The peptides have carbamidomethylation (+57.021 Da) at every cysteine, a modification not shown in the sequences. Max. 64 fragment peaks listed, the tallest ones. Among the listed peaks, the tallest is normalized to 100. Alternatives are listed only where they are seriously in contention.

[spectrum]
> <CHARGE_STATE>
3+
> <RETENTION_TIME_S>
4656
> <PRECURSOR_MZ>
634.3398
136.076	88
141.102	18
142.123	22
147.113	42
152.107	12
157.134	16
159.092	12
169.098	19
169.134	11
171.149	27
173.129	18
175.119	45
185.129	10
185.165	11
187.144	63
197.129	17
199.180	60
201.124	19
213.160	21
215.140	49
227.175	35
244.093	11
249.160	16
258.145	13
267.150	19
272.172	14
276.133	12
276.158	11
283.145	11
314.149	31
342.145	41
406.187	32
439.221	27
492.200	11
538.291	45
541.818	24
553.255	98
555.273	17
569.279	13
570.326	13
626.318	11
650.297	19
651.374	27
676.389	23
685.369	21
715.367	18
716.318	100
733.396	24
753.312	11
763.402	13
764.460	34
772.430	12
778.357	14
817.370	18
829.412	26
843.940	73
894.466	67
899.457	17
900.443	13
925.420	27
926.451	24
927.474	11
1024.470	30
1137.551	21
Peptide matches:
#1 LTGSLHQDDGILIVYEK | firm
Calculated monoisotopic mass: 1899.9942 Da
Intensity explained: 38%
Cleavages seen: 10 of 16
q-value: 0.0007
Organism: Pristionchus pacificus
Residues whose order the peaks leave open: G3-L5, H6-G10
Assigned peaks: {"136.076": "imm. Y", "147.113": "y1", "187.144": "a2", "197.129": "b2-H2O", "215.140": "b2", "258.145": "y2-H2O", "276.158": "y2", "439.221": "y3", "538.291": "y4", "569.279": "b11 2+", "651.374": "y5", "715.367": "y12 2+", "763.402": "y13-NH3 2+", "764.460": "y6", "843.940": "y15 2+", "894.466": "y16 2+", "1024.470": "b10", "1137.551": "b11"}

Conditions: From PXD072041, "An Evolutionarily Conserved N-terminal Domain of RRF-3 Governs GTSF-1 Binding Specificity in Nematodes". The study covers Caenorhabditis briggsae and Pristionchus pacificus. Proteolysis: trypsin. How were the spectra acquired? On Q Exactive Plus, using HCD.